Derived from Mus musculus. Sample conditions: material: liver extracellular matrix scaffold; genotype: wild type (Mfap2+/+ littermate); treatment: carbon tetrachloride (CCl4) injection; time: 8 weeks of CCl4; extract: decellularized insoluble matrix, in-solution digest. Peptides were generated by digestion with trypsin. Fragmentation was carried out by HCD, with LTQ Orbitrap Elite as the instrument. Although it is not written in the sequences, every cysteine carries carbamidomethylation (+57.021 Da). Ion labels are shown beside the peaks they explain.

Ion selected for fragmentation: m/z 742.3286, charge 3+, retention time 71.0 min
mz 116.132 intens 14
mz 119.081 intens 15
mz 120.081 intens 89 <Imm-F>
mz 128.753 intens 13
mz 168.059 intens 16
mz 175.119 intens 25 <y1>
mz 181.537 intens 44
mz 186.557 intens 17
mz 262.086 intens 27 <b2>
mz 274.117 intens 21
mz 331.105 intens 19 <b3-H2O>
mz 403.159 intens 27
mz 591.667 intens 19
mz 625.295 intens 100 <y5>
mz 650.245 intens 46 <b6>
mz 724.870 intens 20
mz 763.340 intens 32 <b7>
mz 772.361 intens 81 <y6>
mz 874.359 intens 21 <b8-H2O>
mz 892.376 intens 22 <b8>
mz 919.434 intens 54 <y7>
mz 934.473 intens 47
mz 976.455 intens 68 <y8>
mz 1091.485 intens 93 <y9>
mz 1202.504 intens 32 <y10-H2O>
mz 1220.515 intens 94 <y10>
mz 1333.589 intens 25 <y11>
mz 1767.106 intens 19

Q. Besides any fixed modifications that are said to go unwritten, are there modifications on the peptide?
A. Yes, it is modified: deamidation on N11.

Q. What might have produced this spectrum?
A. TCSVSDIEIEN[Deamidated]GFFSESFR (99%)

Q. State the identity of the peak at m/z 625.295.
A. The signal at m/z 625.295 corresponds to y5, namely the last 5 residues (SESFR), charge 1+.

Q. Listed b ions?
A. b2, b6, b7 and b8.

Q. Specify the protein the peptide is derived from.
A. Complement factor H-related protein C (Cfhr4, Q0KHD3), residues 150 to 168.